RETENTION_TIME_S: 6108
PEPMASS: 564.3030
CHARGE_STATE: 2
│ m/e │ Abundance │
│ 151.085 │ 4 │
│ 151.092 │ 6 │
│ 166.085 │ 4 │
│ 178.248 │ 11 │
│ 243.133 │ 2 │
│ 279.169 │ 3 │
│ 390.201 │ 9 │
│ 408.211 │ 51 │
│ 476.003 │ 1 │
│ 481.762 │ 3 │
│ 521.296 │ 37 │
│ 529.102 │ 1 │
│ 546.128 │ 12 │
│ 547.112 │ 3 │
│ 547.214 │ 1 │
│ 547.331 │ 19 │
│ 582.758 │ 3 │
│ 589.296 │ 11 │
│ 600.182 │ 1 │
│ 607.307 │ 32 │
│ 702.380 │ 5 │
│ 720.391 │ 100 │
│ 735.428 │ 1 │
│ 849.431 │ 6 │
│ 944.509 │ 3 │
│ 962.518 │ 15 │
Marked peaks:
166.085 → y1
279.169 → y2
408.211 → y3
521.296 → y4
735.428 → y6
607.307 → b5
720.391 → b6
849.431 → b7
962.518 → b8
390.201 → y3-H2O
589.296 → b5-H2O
702.380 → b6-H2O
944.509 → b8-H2O
243.133 → internal IE
Top hit: TYQTIIELF
Estimated probability: 99%
Lower-ranked matches: none
Theoretical neutral mass: 1126.5910 Da
Mass error: +0.4 ppm
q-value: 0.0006
Protein match: Rho GTPase-activating protein 35 (ARHGAP35, Q9NRY4)
Location: 1420-1428
Organism: Homo sapiens
Stretches of unproven order: T1-Q3, T4-I5

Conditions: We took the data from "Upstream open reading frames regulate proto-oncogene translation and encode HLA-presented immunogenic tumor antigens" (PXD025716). Sample source (organism): Homo sapiens. Sample conditions: material: CD34-enriched hematopoietic progenitor cells from mobilized blood; clinical group: benign (no hematological malignancy); extract: HLA class I peptides (W6/32 immunoaffinity); method: nano-LC-MS/MS, Orbitrap Fusion Lumos, CID, positive. These are peptides measured without any protease digest. Fragmentation: CID.